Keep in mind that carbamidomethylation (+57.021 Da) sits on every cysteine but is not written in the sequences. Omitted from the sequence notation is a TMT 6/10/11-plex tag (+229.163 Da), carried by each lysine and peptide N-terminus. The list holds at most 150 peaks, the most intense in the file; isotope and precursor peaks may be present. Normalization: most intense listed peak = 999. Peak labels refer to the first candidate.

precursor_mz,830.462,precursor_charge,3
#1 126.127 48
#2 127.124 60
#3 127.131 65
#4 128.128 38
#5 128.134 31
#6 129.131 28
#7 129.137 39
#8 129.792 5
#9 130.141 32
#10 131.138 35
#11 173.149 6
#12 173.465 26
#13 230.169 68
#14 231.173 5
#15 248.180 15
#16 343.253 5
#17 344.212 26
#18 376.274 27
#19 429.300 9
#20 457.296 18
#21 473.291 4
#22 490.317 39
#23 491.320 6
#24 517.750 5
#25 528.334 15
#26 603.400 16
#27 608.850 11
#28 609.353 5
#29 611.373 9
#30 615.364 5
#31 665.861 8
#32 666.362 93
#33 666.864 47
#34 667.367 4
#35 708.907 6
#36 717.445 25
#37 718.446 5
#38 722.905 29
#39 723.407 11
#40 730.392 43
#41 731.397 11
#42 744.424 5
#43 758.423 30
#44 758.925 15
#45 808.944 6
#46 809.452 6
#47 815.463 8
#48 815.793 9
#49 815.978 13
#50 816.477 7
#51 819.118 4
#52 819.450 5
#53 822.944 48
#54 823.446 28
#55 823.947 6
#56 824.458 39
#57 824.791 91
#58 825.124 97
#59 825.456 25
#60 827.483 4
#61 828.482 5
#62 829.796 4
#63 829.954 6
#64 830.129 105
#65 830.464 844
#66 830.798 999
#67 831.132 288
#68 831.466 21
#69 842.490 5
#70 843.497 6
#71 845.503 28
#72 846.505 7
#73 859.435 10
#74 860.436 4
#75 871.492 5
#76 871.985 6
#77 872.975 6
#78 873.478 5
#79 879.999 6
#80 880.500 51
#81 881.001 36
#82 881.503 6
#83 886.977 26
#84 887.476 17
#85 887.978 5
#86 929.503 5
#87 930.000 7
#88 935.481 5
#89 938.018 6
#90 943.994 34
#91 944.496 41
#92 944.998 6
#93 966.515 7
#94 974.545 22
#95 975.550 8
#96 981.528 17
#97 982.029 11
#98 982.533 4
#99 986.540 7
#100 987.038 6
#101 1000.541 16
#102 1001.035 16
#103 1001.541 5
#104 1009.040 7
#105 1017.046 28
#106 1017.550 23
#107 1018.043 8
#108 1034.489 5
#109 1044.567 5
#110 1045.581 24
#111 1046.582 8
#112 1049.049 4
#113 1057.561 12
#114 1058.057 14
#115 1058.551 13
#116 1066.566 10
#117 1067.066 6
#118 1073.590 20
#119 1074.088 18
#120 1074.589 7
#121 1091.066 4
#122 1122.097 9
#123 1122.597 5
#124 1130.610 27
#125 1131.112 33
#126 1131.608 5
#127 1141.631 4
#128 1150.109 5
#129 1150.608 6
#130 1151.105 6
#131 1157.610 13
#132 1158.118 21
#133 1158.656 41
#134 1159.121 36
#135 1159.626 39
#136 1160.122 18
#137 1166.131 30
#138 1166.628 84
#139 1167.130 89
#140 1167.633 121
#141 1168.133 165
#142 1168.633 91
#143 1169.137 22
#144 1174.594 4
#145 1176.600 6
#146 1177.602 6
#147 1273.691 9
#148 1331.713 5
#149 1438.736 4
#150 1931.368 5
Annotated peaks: y1 +K 376.274, y2 +N 490.317, y3 +I 603.400, y4 +N 717.445, y5 +Q 845.503, y6 +E 974.545, y7 +A 1045.581, y8 +L 1158.656, y9 +D 1273.691, y10^2 +K 815.978, y11^2 +E 880.500, y12^2 +D 938.018, y13^2 +S 981.528, y14^2 +A 1017.046, y15^2 +L 1073.590, b1 +N 344.212, b2 +L 457.296, b3 +A 528.334, b4 +S 615.364, b5 +D 730.392, b6 +E 859.435, b7^2 +K 608.850, b8 +D 1331.713, b8^2 666.362, b9^2 +L 722.905, b10^2 +A 758.423, b11^2 +E 822.944, b12^2 +Q 886.977, b13^2 +N 943.994, b14^2 +I 1000.541, b15^2 +N 1057.561, y2-NH3 473.291, y5-NH3 828.482, y8-NH3 1141.631, y11-H2O^2 871.492, y12-NH3^2 929.503, b13-NH3^2 935.481, b15-NH3^2 1049.049, a2 429.300, precursor-H2O^3 824.458, precursor-NH3^3 824.791, precursor^3 830.464, cleaved tag 230.169, reporter 126.127, reporter 127.124, reporter 127.131, reporter 128.128, reporter 128.134, reporter 129.131, reporter 129.137, reporter 130.141, reporter 131.138, cleaved tag+i 231.173, y2+i 491.320, b7^2+i 609.353, b8^2+i 666.864, b8^2+2i 667.367, y4+i 718.446, b9^2+i 723.407, b5+i 731.397, b10^2+i 758.925, y10^2+i 816.477, b11^2+i 823.446, b11^2+2i 823.947, precursor-NH3^3+i 825.124, precursor-NH3^3+2i 825.456, precursor^3+i 830.798, precursor^3+2i 831.132, precursor^3+3i 831.466, y5+i 846.505, b6+i 860.436, y11^2+i 881.001, y11^2+2i 881.503, b12^2+i 887.476, b12^2+2i 887.978, y12-NH3^2+i 930.000, b13^2+i 944.496, b13^2+2i 944.998, y6+i 975.550, y13^2+i 982.029, y13^2+2i 982.533, b14^2+i 1001.035, b14^2+2i 1001.541, y14^2+i 1017.550, y14^2+2i 1018.043, y7+i 1046.582, b15^2+i 1058.057, b15^2+2i 1058.551, y15^2+i 1074.088, y15^2+2i 1074.589
Peptide matches:
  NLASDEKDLAEQNINK, probability 99%
Calculated mass: 2488.3742 Da
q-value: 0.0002
Organism: Chaetomium thermophilum
Neutral mass: 2488.364 Da

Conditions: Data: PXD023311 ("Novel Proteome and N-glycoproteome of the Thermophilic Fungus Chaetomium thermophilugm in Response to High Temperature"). Species of origin: Thermochaetoides thermophila. The sample: strain: CGMCC 3.17990; material: mycelium; medium: CCM medium; time: 3 days growth; temperature: 30, 50 and 55 °C mixed in one TMT set; fraction: 10. Digestion: trypsin. Mass spectrometer Q Exactive Plus, fragmentation HCD.